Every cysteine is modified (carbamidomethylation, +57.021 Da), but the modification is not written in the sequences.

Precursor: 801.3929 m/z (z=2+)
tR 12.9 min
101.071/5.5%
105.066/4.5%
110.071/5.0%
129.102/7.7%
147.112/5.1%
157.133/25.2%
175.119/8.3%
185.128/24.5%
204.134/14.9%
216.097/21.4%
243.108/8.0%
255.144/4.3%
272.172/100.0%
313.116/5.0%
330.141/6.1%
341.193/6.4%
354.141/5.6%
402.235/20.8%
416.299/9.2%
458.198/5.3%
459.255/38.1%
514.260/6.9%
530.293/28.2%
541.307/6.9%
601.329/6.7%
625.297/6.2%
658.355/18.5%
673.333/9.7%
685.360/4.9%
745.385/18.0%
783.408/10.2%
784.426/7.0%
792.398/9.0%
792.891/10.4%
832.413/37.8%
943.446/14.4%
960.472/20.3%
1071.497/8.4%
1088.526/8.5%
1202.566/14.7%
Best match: ALSQNQQSSGAAGPTGK 90%
Molecular formula: C64H108N22O26
Calculated monoisotopic mass: 1600.7805 Da
Mass error: -5.8 ppm
Intensity explained: 68%
Bonds covered: 13 of 16
Protein match: Luc7-like protein 3 (LUC7L3, O95232)
Protein positions: 108-124
Measured neutral mass: 1600.771 Da
Residues the ladder does not order: A1-L2, S3-Q4, P14-T15
Annotated peaks:
- immonium Q, 101.071
- y1-H2O, 129.102
- y1, 147.112
- a2, 157.133
- b2, 185.128
- y2, 204.134
- SQ internal, 216.097
- QN internal, 243.108
- SQN internal, 330.141
- y4, 402.235
- SQNQ internal, 458.198
- y5, 459.255
- b5, 514.260
- y6, 530.293
- y7, 601.329
- b6-NH3, 625.297
- y8, 658.355
- y9, 745.385
- prec-H2O²⁺, 792.398
- prec-NH3²⁺, 792.891
- y10, 832.413
- y11-NH3, 943.446
- y11, 960.472
- y12-NH3, 1071.497
- y12, 1088.526
- y13, 1202.566

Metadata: Organism: Homo sapiens. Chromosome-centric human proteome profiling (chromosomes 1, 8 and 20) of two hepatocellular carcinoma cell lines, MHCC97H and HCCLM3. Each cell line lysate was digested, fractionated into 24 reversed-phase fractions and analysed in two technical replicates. The sample: run type: fraction series; strain: MHCC97H; material: cells; health: hepatocellular carcinoma; method: Q Exactive, data-dependent LC-MS/MS. Fragmentation type: HCD.